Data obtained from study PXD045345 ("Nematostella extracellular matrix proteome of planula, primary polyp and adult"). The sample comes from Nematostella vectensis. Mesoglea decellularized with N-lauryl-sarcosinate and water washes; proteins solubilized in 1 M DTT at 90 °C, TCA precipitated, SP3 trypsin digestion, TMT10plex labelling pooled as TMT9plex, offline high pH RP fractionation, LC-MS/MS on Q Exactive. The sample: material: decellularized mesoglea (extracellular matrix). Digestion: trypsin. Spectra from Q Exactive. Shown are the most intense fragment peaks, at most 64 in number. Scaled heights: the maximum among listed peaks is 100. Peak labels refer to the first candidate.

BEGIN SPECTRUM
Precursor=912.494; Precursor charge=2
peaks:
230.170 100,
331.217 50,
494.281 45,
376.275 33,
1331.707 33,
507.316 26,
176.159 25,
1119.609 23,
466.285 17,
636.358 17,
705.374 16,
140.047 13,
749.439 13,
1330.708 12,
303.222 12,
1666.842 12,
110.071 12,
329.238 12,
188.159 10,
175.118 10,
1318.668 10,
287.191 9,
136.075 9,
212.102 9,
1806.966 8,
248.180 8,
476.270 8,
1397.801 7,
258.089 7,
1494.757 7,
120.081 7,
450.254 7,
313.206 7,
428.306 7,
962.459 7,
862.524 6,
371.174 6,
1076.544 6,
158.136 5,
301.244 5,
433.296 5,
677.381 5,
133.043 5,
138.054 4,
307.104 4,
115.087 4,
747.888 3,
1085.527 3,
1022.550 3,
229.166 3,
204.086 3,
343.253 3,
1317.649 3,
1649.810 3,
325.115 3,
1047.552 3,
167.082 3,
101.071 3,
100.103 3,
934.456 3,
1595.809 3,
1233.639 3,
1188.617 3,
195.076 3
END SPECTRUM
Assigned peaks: 376.275: y1 +K(tmt), 507.316: y2 +M, 636.358: y3 +E, 749.439: y4 +L, 862.524: y5 +I, 1022.550: y6 +C(cam), 1119.609: y7 +P, 1233.639: y8 +N, 1330.708: y9 +P, 331.217: b1 +(tmt)-T, 494.281: b2 +Y, 705.374: b4 +PN, 962.459: b6 +PC(cam), 1188.617: b8 +IL, 476.270: b2-H2O, 303.222: a1, 466.285: a2, 677.381: a4, 212.102: int PN, 258.089: int PC(cam), 371.174: int PC(cam)I, 133.043: imm. C(cam), 136.075: imm. Y, 230.170: intact tag
Peptide candidates:
1. (tmt)-TYPNPC(cam)ILEMK(tmt) (very high)
Chemical formula: C76[13C]8H136N16[15N]2O22S2
Calculated monoisotopic mass: 1822.9727 Da
Matched intensity: 61%
Bonds covered: 10 of 10
From protein: Kazal-like domain-containing protein (NEMVEDRAFT_v1g113651, A7SCV8)
Protein's organism: Nematostella vectensis
Neutral mass: 1822.973 Da
Order not shown by the fragments: none